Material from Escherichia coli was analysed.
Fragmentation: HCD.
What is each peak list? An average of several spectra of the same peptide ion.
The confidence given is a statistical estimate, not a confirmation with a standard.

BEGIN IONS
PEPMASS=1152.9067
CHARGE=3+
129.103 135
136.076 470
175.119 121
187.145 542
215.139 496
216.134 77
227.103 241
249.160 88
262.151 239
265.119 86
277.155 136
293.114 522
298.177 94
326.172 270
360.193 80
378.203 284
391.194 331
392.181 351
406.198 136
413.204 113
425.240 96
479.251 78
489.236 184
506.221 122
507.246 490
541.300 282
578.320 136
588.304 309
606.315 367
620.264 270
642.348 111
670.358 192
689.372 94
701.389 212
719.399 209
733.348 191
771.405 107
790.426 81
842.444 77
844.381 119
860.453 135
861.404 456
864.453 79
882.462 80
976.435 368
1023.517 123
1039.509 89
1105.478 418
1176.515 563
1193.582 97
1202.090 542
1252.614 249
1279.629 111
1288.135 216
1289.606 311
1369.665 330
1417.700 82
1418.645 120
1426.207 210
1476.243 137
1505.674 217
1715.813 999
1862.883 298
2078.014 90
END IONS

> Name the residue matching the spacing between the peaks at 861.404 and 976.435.
Gap: 115.031 | Match: aspartate (D) | Residue mass: 115.027

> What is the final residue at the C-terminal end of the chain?
The residue is arginine (R).

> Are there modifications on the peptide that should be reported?
No.

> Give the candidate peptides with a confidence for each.
TLYEVLYATPEVSKFPLSELAEDQLNDESR
Posterior probability: 99%
Could also be: none found

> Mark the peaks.
175.119,y(1)
262.151,y(2)
391.194,y(3)
506.221,y(4)
620.264,y(5)
733.348,y(6)
861.404,y(7)
976.435,y(8)
1105.478,y(9)
1176.515,y(10)
1289.606,y(11)
1418.645,y(12)
1505.674,y(13)
1715.813,y(15)
1862.883,y(16)
2078.014,y(18)
1039.509,y(18) 2+
1202.090,y(21) 2+
1252.614,y(22) 2+
1288.135,y(23) 2+
1369.665,y(24) 2+
1426.207,y(25) 2+
215.139,b(2)
378.203,b(3)
507.246,b(4)
606.315,b(5)
719.399,b(6)
882.462,b(7)
1476.243,b(26) 2+
844.381,y(7)-NH3
1193.582,y(21)-NH3 2+
1279.629,y(23)-NH3 2+
1417.700,y(25)-NH3 2+
360.193,b(3)-H2O
489.236,b(4)-H2O
588.304,b(5)-H2O
701.389,b(6)-H2O
864.453,b(7)-H2O
187.145,a(2)
479.251,a(4)
578.320,a(5)
216.134,SK internal
227.103,PE internal
249.160,LY-CO internal
265.119,YE-CO internal
277.155,LY internal
293.114,YE internal
298.177,PLS internal
326.172,PEV internal
392.181,YEV internal
406.198,LYE internal
413.204,PEVS internal
541.300,PEVSK internal
136.076,imm(Y)

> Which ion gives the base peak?
The m/z 1715.813 peak is y(15), meaning the last 15 residues (PLSELAEDQLNDESR), charge 1+.

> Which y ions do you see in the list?
y1, y2, y3, y4, y5, y6, y7, y8, y9, y10, y11, y12, y13, y15, y16, y18, y21, y22, y23, y24 and y25.

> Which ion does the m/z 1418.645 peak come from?
m/z 1418.645 represents y(12), namely the last 12 residues (ELAEDQLNDESR), charge 1+.